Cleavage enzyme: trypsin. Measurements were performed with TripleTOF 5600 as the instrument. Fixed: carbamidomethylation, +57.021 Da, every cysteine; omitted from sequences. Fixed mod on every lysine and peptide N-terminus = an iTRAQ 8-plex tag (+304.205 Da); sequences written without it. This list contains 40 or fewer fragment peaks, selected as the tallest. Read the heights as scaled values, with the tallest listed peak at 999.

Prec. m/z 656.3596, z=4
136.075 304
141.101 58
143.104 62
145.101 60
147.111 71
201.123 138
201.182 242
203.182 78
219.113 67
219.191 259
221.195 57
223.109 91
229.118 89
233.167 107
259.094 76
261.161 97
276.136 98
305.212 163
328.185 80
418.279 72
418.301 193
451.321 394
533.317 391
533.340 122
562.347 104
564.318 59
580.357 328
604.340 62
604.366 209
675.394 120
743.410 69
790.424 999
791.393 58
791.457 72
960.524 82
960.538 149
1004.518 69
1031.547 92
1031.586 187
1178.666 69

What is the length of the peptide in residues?
19 residues.

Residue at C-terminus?
Lysine, i.e. K.

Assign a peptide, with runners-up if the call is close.
IDAADLGAFLVDISSSYEK
Confidence in the match: 0.99

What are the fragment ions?
136.08 (Y immonium), 201.12 (IS internal), 219.11 (AF internal), 229.12 (DL internal), 261.16 (FL internal), 305.21 (tag ion), 328.19 (LVD internal), 418.30 (b1), 451.32 (y1), 533.32 (b2), 562.35 (y2-H2O), 580.36 (y2), 604.37 (b3), 675.39 (b4), 743.41 (y3), 790.42 (b5), 960.52 (b7), 1004.52 (y6), 1031.59 (b8)

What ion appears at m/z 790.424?
The signal at m/z 790.424 corresponds to b5, namely the first 5 residues (IDAAD), charge 1+.